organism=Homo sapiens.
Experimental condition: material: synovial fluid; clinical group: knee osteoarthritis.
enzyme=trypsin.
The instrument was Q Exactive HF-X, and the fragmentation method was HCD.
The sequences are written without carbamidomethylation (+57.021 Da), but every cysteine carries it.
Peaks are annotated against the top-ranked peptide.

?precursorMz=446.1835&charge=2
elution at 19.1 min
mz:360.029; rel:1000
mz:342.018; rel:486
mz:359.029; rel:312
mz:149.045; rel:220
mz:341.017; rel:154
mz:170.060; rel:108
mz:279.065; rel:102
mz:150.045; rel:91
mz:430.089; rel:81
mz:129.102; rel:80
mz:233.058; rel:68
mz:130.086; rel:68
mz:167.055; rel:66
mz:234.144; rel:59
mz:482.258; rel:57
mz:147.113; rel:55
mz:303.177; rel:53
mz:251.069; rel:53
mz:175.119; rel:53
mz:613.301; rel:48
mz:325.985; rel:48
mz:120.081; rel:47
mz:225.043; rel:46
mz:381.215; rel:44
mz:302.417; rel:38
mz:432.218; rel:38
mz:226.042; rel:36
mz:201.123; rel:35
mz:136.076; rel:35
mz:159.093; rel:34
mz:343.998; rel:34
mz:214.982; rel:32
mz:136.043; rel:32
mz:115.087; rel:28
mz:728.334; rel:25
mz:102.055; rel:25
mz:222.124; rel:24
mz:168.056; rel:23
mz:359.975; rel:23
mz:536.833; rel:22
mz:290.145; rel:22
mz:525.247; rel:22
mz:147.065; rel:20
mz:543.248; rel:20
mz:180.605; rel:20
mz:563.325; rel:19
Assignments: 147.11 y1 +K | 234.14 y2 +S | 381.22 y3 +F | 482.26 y4 +T | 129.10 y1-H2O | 130.09 y1-NH3 | 120.08 F immonium
Peptide call: M(ox)DM(ox)TFSK
Reliability: 0.90
Runners-up: none
Molecular formula: C36H58N8O14S2; Monoisotopic mass: 890.3514 Da; Precursor error: +1.2 ppm; Matched intensity: 10%; Backbone bonds with an ion: 4 of 6; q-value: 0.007; Source protein: Apolipoprotein B-100 (APOB, P04114); Position in protein: 1587-1593; Species: Homo sapiens; Measured neutral mass: 890.352 Da